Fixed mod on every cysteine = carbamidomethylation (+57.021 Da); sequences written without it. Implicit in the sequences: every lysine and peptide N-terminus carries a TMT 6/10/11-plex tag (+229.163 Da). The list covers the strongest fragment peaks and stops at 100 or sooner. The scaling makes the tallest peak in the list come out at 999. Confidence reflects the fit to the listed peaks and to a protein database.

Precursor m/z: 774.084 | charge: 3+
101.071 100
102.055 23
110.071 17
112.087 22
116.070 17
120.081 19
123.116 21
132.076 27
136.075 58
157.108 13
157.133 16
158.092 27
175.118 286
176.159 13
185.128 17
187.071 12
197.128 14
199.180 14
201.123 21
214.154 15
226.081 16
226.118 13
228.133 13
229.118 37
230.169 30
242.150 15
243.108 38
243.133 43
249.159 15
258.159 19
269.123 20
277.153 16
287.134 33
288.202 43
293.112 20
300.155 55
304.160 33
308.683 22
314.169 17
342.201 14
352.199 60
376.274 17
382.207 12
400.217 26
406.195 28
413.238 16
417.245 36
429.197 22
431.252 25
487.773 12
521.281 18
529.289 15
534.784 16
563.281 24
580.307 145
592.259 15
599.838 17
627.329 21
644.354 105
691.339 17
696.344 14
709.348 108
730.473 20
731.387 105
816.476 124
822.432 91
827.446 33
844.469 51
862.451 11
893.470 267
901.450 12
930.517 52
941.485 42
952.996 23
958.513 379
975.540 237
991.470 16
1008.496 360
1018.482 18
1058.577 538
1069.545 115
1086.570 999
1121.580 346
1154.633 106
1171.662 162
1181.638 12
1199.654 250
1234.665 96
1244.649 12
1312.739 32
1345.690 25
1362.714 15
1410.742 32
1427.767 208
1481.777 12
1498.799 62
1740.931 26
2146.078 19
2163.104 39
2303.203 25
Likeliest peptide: REESINQIIDALEYLER
ID confidence: 99%
Explained intensity: 86%; Cleavages seen: 15 of 16; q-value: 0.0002; Protein match: WASH1 WAHD domain-containing protein (NEMVEDRAFT_v1g242858, A7S4U2); Protein positions: 17-33; Taxon: Nematostella vectensis; Observed mass: 2319.230 Da; Order not shown by the fragments: R1-E2
Identified fragments:
1086.57: b7
1058.58: a7
958.51: b6
1008.50: y8
1121.58: y9
175.12: y1
893.47: y7
1199.65: b8
1427.77: b10
1171.66: a8
580.31: y4
816.48: a5
1069.55: b7-NH3
709.35: y5
644.35: b3
731.39: b4
101.07: imm Q
1234.67: y10
822.43: y6
1498.80: b11
136.08: imm Y
300.16: internal IDA
930.52: a6
844.47: b5
243.13: internal LE
941.49: b6-NH3
243.11: internal NQ
229.12: internal ID
417.25: y3
827.45: b5-NH3
304.16: y2
287.13: y2-NH3
1312.74: b9
1410.74: b10-NH3
230.17: cleaved tag
406.20: internal LEY
158.09: y1-NH3
400.22: y3-NH3
1740.93: b13
1345.69: y11-NH3
563.28: y4-NH3
102.06: imm E
429.20: internal DALE
112.09: imm R-NH3
627.33: b3-NH3
201.12: internal SI
293.11: internal EY
258.16: b2++
691.34: y5-H2O
314.17: b3-NH3++
185.13: internal AL
413.24: internal IIDA
157.13: internal AL-CO
277.15: internal YL
534.78: b7-H2O++
991.47: y8-NH3
1362.71: y11
214.15: internal QI-CO
249.16: internal YL-CO
242.15: internal QI
342.20: internal IID
228.13: internal IN
157.11: y1-H2O
1181.64: b8-H2O
1481.78: b11-NH3
187.07: internal DA
862.45: b13-NH3++

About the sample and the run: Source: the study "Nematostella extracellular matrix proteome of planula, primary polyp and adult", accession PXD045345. Taxon: Nematostella vectensis. Sample details: material: decellularized mesoglea (extracellular matrix). The proteins were cleaved with trypsin. Acquisition was done on Q Exactive.